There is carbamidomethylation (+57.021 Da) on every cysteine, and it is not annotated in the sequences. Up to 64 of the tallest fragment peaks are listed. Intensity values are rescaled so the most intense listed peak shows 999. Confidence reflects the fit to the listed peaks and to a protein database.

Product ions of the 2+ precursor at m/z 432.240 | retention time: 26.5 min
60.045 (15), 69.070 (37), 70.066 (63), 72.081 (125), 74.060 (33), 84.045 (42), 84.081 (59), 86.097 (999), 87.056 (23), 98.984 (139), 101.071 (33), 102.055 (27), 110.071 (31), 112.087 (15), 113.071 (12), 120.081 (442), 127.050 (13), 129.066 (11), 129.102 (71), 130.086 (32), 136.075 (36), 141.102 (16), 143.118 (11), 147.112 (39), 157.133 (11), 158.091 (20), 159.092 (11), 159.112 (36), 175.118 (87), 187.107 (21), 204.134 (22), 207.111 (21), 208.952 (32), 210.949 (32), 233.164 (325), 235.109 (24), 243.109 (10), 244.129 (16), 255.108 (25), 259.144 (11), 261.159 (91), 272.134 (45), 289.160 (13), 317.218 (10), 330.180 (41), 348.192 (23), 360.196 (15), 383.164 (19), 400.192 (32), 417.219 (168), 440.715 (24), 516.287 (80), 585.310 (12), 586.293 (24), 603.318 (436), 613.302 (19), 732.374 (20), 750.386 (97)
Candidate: IFSVGANR [firm]
Elemental formula: C38H62N12O11
Monoisotopic mass: 862.4661 Da
Backbone bonds with an ion: 7 of 7
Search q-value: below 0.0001
Protein match: CMP/dCMP-type deaminase domain-containing protein (PTTT1_LOCUS38889, A0A8J9TIN6)
Neutral mass: 862.465 Da
Stretches of unproven order: none
Explained peaks:
60.045  S immonium
72.081  V immonium
86.097  L/I immonium
87.056  N immonium
101.071  internal GA-CO
112.087  R-NH3 immonium
120.081  F immonium
129.066  internal GA
158.091  y1-NH3
159.112  internal SV-CO
175.118  y1
187.107  internal SV
207.111  internal FS-CO
233.164  a2
235.109  internal FS
243.109  internal GAN
244.129  internal SVG
261.159  b2
272.134  y2-NH3
289.160  y2
330.180  b3-H2O
348.192  b3
360.196  y3
400.192  y4-NH3
417.219  y4
516.287  y5
585.310  y6-H2O
586.293  y6-NH3
603.318  y6
732.374  y7-H2O
750.386  y7

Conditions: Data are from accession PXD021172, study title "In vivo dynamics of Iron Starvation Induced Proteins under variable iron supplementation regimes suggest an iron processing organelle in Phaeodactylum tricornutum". In terms of species, the sample is from Phaeodactylum tricornutum. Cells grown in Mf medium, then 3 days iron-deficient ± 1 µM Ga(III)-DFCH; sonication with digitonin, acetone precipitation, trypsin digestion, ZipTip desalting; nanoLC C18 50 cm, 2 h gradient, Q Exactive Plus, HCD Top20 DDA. Experimental condition: material: cells. Digestion: trypsin. The mass spectrometer used for acquisition was Q Exactive Plus.